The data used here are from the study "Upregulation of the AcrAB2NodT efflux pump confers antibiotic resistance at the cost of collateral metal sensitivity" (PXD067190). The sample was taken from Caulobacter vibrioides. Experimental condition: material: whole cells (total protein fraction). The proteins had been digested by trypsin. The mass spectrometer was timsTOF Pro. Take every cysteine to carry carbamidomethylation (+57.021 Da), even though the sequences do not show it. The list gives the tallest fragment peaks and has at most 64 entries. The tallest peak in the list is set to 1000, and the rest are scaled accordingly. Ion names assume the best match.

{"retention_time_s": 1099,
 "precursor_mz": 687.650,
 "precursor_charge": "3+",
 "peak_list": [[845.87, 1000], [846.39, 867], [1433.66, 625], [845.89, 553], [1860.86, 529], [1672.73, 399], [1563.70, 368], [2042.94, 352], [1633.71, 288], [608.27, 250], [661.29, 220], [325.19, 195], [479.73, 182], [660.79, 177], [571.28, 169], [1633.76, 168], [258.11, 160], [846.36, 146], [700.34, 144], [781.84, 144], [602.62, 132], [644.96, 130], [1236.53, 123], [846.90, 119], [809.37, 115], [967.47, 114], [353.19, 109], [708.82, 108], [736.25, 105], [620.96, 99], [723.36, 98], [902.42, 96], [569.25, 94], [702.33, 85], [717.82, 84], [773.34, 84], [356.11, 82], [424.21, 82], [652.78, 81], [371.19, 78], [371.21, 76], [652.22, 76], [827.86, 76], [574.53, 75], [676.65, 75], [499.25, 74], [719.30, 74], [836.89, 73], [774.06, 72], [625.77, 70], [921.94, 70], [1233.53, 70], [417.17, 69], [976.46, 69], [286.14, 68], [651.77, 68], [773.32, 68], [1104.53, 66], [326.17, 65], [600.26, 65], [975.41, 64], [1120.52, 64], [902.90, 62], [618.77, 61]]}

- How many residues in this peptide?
  A total of 19 residues.

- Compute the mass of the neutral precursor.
  From (m/z − 1.00728) × 3 we get 2059.928 Da.

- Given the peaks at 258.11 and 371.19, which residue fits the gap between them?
  Subtraction gives 113.08, which matches the residue mass of leucine or isoleucine (L/I) (113.08).

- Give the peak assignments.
  y5	571.28
y5++	286.14
y6 +E	700.34
y7++ +F	424.21
y10 +EEQ	1233.53
y11++ +S	660.79
y12 +L	1433.66
y13++ +E	781.84
y14 +A	1633.71
y15++ +G	845.89
y16++ +L	902.42
y17 +G	1860.86
y17+++	620.96
b3 +EAG	258.11
b4 +L	371.19
b6 +GA	499.25
y10-H2O++	608.27
y11-H2O++	651.77
y12-NH3++	708.82
y13-NH3++	773.34
y15-H2O	1672.73
y15-H2O++	836.89
y17-H2O++	921.94
b4-H2O	353.19
b8-H2O	723.36
y11++ isotope	661.29
y15++ isotope	846.39

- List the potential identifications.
  EAGLGAELSEEQFEDTAHK (prob. 99%)